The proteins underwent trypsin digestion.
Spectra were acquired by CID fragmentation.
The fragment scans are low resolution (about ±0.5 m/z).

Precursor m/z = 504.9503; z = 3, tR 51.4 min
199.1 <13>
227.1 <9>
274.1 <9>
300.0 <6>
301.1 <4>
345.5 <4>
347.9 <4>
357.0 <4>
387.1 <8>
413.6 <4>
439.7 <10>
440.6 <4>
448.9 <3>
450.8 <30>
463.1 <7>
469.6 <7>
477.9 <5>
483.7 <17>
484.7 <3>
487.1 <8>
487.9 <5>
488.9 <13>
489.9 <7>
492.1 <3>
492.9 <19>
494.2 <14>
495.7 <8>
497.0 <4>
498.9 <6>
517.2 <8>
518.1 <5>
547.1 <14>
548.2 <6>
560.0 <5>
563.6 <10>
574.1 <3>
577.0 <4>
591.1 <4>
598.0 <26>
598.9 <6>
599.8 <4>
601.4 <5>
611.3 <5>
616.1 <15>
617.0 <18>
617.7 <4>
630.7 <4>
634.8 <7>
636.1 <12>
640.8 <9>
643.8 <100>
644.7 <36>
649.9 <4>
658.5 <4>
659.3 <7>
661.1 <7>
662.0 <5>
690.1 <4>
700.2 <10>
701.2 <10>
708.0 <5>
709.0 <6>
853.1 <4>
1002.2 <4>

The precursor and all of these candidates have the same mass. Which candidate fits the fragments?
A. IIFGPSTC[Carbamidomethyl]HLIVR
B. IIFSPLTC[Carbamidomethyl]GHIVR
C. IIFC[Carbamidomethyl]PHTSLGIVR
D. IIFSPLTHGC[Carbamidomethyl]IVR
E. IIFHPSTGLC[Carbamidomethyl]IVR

E
Compare the matched b and y ions: 7 for A, 7 for B, 8 for C, 9 for D and 11 for E.

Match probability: 0.99
Annotation: a(2) = 199.1; b(2) = 227.1; y(2) = 274.1; y(3) = 387.1; b(9)++ = 483.7; y(4) = 547.1; y(4) iso1 = 548.2; b(10)++ = 563.6; y(11)++ = 643.8; y(12)++ or y(6)-NH3 = 700.2